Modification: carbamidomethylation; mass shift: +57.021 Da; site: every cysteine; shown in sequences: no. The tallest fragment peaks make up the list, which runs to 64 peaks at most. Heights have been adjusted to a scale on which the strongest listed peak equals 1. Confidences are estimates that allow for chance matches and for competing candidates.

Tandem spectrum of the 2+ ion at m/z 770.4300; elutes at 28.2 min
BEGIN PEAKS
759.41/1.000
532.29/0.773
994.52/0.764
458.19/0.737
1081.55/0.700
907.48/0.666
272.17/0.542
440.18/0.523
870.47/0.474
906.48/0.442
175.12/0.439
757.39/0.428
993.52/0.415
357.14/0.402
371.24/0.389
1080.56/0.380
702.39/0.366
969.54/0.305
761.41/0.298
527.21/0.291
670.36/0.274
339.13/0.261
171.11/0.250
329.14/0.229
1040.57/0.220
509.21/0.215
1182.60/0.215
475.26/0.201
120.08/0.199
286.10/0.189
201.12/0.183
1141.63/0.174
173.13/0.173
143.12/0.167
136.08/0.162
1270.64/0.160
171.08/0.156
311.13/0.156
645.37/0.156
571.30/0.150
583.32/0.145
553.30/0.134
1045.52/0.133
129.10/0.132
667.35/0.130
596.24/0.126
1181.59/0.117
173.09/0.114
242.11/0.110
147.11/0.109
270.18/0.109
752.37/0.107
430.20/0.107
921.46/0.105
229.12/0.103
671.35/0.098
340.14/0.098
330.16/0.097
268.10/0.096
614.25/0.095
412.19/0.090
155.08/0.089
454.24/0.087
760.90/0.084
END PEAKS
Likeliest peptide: AVVETAVISSPDPVR
Confidence in the match: secure
Modified residues: none | Calculated monoisotopic mass: 1538.8304 Da | Backbone bonds with an ion: 11 of 14 | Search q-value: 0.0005 | Neutral mass: 1538.845 Da | Termini: one end was not made by the enzyme | Stretches of unproven order: A1-V2, P11-D12, P13-V14
Peaks accounted for:
BEGIN PEAKS
759.41/1.000 "?"
532.29/0.773 "?"
994.52/0.764 "?"
458.19/0.737 "?"
1081.55/0.700 "?"
907.48/0.666 "?"
272.17/0.542 "?"
440.18/0.523 "?"
870.47/0.474 "y(8)"
906.48/0.442 "?"
175.12/0.439 "y(1)"
757.39/0.428 "y(7)"
993.52/0.415 "?"
357.14/0.402 "?"
371.24/0.389 "y(3)"
1080.56/0.380 "?"
702.39/0.366 "?"
969.54/0.305 "y(9)"
761.41/0.298 "p-H2O(2+)"
527.21/0.291 "?"
670.36/0.274 "y(6)"
339.13/0.261 "?"
171.11/0.250 "b(2)"
329.14/0.229 "?"
1040.57/0.220 "y(10)"
509.21/0.215 "?"
1182.60/0.215 "?"
475.26/0.201 "?"
120.08/0.199 "?"
286.10/0.189 "?"
201.12/0.183 "?"
1141.63/0.174 "y(11)"
173.13/0.173 "?"
143.12/0.167 "a(2)"
136.08/0.162 "?"
1270.64/0.160 "?"
171.08/0.156 "?"
311.13/0.156 "?"
645.37/0.156 "?"
571.30/0.150 "b(6)"
583.32/0.145 "y(5)"
553.30/0.134 "b(6)-H2O"
1045.52/0.133 "?"
129.10/0.132 "?"
667.35/0.130 "?"
596.24/0.126 "?"
1181.59/0.117 "?"
173.09/0.114 "?"
242.11/0.110 "?"
147.11/0.109 "?"
270.18/0.109 "b(3)"
752.37/0.107 "?"
430.20/0.107 "?"
921.46/0.105 "?"
229.12/0.103 "?"
671.35/0.098 "?"
340.14/0.098 "?"
330.16/0.097 "?"
268.10/0.096 "?"
614.25/0.095 "?"
412.19/0.090 "?"
155.08/0.089 "?"
454.24/0.087 "?"
760.90/0.084 "?"
END PEAKS

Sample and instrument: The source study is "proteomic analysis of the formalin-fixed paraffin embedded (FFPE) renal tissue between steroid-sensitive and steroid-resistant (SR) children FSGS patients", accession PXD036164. Material from Homo sapiens was analysed. Conditions of this sample: material: kidney biopsy, formalin-fixed paraffin-embedded; clinical group: focal segmental glomerulosclerosis (children). The proteins had been digested by trypsin. Run on Q Exactive HF, fragmented with HCD.